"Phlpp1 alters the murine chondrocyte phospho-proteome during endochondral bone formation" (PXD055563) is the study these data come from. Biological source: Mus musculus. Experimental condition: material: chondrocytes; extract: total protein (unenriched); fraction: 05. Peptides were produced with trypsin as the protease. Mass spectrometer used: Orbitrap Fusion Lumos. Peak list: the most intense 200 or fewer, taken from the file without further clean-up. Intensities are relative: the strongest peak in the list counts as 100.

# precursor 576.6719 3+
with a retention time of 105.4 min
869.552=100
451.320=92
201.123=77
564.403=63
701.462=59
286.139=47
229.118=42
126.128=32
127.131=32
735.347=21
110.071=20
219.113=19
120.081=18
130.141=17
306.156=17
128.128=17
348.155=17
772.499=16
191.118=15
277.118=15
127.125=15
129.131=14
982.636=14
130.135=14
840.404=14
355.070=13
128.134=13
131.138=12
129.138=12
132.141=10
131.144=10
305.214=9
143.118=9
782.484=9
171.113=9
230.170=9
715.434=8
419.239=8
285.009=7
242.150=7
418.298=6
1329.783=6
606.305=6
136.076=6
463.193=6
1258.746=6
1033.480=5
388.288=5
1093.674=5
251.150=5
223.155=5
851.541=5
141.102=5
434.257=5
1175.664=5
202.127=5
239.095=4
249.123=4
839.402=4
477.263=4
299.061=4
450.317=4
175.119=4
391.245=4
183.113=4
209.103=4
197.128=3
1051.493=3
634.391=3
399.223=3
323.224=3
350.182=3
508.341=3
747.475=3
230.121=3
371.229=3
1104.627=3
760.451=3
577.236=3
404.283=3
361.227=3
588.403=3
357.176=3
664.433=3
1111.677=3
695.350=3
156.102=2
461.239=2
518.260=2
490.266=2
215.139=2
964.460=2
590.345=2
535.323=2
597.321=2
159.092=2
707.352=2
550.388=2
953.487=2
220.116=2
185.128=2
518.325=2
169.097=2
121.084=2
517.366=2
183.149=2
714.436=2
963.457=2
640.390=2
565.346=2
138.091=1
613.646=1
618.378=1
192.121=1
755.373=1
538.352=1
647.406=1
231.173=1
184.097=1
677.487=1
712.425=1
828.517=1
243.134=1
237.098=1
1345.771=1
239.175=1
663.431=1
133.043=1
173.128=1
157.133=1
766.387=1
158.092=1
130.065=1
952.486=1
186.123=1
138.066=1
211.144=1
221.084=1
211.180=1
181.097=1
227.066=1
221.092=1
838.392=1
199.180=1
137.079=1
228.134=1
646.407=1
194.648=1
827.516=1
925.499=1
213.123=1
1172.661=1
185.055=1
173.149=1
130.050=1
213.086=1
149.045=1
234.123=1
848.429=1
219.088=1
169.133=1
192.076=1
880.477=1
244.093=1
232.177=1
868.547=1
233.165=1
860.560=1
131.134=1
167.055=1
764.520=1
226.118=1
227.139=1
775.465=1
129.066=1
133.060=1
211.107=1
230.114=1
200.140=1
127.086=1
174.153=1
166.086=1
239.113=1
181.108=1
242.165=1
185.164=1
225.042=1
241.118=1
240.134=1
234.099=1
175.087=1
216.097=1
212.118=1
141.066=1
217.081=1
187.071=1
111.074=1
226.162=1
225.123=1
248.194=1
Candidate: DLGLAFEIPAHIK[TMTpro]
Estimated probability: 0.99
Other contenders: none
Chemical formula: C75[13C]7H131N17[15N]2O21 | Error: -0.2 ppm | Explained intensity: 75% | Bond coverage: 11 of 12 | From protein: ATP-dependent RNA helicase DDX1 (Ddx1, Q91VR5) | Location: 211-223 | Taxon: Mus musculus | Residues whose order the peaks leave open: D1-L2
What each peak is:
110.07: Imm-H
111.07: Imm-H isotope
120.08: Imm-F
121.08: Imm-F isotope
126.13: reporter
127.13: reporter
127.13: reporter
128.13: reporter
128.13: reporter
129.13: reporter
129.14: reporter
130.14: reporter
130.14: reporter
131.13: reporter
131.14: reporter
131.14: reporter
132.14: reporter
141.10: internal PA-CO
143.12: internal LG-CO
157.13: internal LA-CO
169.10: internal PA
171.11: internal LG
181.11: internal AH-CO
183.15: internal IP-CO
185.13: internal LA
191.12: internal AF-CO
192.12: internal AF-CO isotope
201.12: a2+
202.13: a2+ isotope
209.10: internal AH
211.11: b2-H2O+
211.14: internal IP
215.14: internal EI-CO
219.11: internal AF
220.12: internal AF isotope
223.16: internal HI-CO
225.12: internal EI-H2O
226.16: y1++
229.12: b2+
230.12: b2+ isotope
242.15: internal GLA
243.13: internal EI
249.12: internal FE-CO
251.15: internal HI
277.12: internal FE
286.14: b3+
305.21: tag ion
306.16: internal PAH
348.16: internal AFE
371.23: a4+
399.22: b4+
419.24: internal IPAH
451.32: y1+
461.24: internal LAFE
564.40: y2+
701.46: y3+
772.50: y4+
869.55: y5+
982.64: y6+
1093.67: y7-H2O+
1111.68: y7+
1258.75: y8+
1329.78: y9+